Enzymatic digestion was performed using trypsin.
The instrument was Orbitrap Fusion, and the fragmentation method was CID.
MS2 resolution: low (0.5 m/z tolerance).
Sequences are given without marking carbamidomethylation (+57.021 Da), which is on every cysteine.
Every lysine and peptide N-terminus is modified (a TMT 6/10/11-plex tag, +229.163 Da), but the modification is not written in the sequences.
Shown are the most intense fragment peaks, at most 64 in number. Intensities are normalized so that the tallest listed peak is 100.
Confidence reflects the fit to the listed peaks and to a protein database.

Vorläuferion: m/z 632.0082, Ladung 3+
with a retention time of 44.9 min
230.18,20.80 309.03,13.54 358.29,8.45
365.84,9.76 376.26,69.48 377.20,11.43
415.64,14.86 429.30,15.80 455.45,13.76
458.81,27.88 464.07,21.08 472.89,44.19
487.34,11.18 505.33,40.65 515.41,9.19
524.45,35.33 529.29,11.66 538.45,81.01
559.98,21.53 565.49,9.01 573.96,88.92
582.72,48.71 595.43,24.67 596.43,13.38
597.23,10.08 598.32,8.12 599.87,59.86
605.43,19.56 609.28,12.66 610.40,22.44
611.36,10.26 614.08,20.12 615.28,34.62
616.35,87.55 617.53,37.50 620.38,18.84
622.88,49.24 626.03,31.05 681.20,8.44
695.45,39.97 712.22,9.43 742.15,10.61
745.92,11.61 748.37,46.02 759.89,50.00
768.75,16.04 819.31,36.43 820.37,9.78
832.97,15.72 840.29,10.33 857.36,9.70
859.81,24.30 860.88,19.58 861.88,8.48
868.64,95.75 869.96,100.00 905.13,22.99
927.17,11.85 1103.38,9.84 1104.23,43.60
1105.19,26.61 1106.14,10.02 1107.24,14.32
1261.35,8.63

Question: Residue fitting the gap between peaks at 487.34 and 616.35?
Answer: Gap of 129.01 observed, consistent with residue mass 129.04 for glutamate (E).

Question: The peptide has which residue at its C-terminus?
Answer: Residue: lysine (K).

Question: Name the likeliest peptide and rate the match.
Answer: TRELQSMADQEK, high

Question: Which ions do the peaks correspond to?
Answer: y1 = 376.26; y2 = 505.33; y4 = 748.37; y5 = 819.31; b2 = 487.34; b3 = 616.35; b5 = 857.36; b5(2+) = 429.30; b6(2+) = 472.89; b7(2+) = 538.45; b8(2+) = 573.96; b10(2+) = 695.45; b11(2+) = 759.89; y1-H2O = 358.29; b7-H2O(2+) = 529.29; p-H2O(3+) = 626.03; y1 iso1 = 377.20; b3 iso1 = 617.53; y5 iso1 = 820.37

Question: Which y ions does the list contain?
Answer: y1, y2, y4 and y5.

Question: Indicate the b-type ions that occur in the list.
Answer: b2, b3, b5, b6, b7, b8, b10 and b11.